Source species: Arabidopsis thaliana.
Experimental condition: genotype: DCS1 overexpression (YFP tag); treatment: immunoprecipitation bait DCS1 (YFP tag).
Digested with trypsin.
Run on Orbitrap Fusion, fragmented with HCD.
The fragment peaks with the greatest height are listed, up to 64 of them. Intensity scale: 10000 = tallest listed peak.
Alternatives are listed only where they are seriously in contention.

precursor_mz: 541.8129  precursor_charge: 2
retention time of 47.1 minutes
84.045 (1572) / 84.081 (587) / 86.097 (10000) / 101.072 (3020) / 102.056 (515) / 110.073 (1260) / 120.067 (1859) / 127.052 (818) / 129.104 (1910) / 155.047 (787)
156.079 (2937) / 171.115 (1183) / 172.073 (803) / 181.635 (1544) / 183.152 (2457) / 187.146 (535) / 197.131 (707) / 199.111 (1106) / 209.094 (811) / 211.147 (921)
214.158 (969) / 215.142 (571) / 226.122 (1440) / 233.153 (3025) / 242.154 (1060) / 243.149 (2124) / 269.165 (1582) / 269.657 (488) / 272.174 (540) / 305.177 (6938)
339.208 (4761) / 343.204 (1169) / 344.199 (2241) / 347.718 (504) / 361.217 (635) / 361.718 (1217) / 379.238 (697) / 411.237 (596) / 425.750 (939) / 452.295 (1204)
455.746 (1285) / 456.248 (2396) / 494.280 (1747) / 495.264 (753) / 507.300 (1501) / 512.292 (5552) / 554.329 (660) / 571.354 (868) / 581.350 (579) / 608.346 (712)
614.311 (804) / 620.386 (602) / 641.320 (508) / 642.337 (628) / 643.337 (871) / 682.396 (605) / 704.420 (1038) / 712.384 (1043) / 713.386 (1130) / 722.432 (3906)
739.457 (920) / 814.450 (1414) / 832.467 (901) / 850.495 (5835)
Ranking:
- NKTPAPIQIT	firm, 99%
Modified residues: none | Calculated monoisotopic mass: 1081.6132 Da | Precursor error: -1.8 ppm | Matched intensity: 72% | Bond coverage: 7 of 9 | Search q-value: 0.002 | Measured neutral mass: 1081.611 Da
Assignments: 84.045 -> immonium Q-NH3 | 84.081 -> immonium K-NH3 | 86.097 -> immonium L/I | 101.072 -> immonium Q | 102.056 -> y1-H2O | 120.067 -> y1 | 171.115 -> int(TP-CO) | 183.152 -> int(PI-CO) | 199.111 -> int(TP) | 211.147 -> int(PI) | 214.158 -> int(IQ-CO) | 215.142 -> y2-H2O | 226.122 -> b2-NH3 | 233.153 -> y2 | 242.154 -> int(IQ) | 243.149 -> b2 | 305.177 -> b6²⁺ | 339.208 -> int(PIQ) | 343.204 -> y3-H2O | 344.199 -> b3 | 361.217 -> y3 | 361.718 -> b7²⁺ | 379.238 -> int(PAPI) | 425.750 -> b8²⁺ | 452.295 -> int(PIQI) | 494.280 -> b5-H2O | 495.264 -> b5-NH3 | 507.300 -> int(PAPIQ) | 512.292 -> b5 | 554.329 -> y5-NH3 | 571.354 -> y5 | 620.386 -> int(PAPIQI) | 704.420 -> b7-H2O | 722.432 -> b7 | 850.495 -> b8